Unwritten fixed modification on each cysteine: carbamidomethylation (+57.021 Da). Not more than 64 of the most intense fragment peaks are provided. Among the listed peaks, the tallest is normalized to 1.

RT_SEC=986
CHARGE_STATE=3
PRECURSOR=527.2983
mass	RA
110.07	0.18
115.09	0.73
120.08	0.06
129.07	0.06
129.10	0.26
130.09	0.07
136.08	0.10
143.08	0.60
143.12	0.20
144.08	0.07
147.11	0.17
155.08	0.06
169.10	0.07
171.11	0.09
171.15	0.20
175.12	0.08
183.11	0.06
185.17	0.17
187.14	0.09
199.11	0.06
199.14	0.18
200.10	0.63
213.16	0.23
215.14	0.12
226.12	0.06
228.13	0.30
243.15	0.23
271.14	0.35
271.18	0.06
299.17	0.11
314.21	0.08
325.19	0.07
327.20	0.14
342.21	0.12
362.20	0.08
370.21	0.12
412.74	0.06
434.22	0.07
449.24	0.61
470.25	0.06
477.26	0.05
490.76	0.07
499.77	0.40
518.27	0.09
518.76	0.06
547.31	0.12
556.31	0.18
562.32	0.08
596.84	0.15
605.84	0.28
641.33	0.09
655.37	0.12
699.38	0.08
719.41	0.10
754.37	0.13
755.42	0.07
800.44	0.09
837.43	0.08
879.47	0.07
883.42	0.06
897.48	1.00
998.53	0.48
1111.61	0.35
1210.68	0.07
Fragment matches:
mz,ion
147.11,y1
362.20,y3
562.32,y5
699.38,y6
897.48,y8
449.24,y8++
998.53,y9
499.77,y9++
1111.61,y10
556.31,y10++
1210.68,y11
605.84,y11++
655.37,y12++
719.41,y14++
143.08,b2
200.10,b3
271.14,b4
370.21,b5
129.10,y1-H2O
130.09,y1-NH3
879.47,y8-H2O
490.76,y9-H2O++
547.31,y10-H2O++
596.84,y11-H2O++
115.09,a2
243.15,a4
342.21,a5
129.07,internal AG
143.12,internal AV-CO
171.11,internal AV
171.15,internal VV-CO
185.17,internal VL-CO
187.14,internal LT-CO
199.11,internal TP
199.14,internal VV
213.16,internal VL
215.14,internal LT
228.13,internal GAV
299.17,internal AGAV
314.21,internal VLT
327.20,internal GAVV
110.07,H immonium
Suggested sequence: AAGAVVLTPTHTVSQK, firm
PTMs: none | Elemental formula: C69H118N20O22 | Monoisotopic mass: 1578.8730 Da | Explained intensity: 86% | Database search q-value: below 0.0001

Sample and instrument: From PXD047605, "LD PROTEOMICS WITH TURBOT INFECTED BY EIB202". Sample: Scophthalmus maximus. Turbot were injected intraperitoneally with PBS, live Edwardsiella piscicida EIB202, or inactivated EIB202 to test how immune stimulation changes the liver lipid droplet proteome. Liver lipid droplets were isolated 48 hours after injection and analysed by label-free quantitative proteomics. The sample: material: liver lipid droplets; time: 48 hours post-injection; treatment: PBS injection (control). Proteolytic enzyme: trypsin. Acquired on Q Exactive HF with HCD.